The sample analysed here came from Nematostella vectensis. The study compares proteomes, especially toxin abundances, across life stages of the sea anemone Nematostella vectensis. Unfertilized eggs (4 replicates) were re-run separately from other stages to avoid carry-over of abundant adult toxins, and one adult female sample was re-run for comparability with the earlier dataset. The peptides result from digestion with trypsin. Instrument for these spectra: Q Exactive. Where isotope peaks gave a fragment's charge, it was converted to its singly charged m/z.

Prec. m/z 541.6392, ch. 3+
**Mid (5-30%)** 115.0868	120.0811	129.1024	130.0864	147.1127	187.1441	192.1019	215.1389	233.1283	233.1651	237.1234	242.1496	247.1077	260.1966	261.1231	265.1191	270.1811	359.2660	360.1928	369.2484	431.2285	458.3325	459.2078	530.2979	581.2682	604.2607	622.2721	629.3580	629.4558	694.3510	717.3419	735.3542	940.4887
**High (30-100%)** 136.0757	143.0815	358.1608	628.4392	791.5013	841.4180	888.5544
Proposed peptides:
* YTLEDIPYGLVVIK, 99%
PTMs: none | Calculated monoisotopic mass: 1621.8967 Da | Mass error: -0.6 ppm | Cleavages seen: 9 of 13 | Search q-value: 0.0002 | From protein: Opine dehydrogenase domain-containing protein (NEMVEDRAFT_v1g179381, A7RLH1) | Protein positions: 330-343 | Residues whose order the peaks leave open: Y1-T2, L3-D5, G9-L10
What each peak is:
- 129.1024: y1-H2O+
- 130.0864: y1-NH3+
- 136.0757: immonium Y
- 147.1127: y1+
- 187.1441: internal TL-CO
- 215.1389: internal TL
- 233.1283: internal PY-CO
- 237.1234: a2+
- 247.1077: b2-H2O+
- 260.1966: y2+
- 261.1231: internal PY
- 265.1191: b2+
- 270.1811: internal GLV
- 358.1608: internal LED
- 359.2660: y3+
- 360.1928: b3-H2O+
- 369.2484: internal GLVV
- 431.2285: internal IPYG
- 458.3325: y4+
- 459.2078: internal TLED
- 530.2979: internal PYGLV
- 604.2607: b5-H2O+
- 622.2721: b5+
- 628.4392: y6+
- 717.3419: b6-H2O+
- 735.3542: b6+
- 791.5013: y7+
- 888.5544: y8+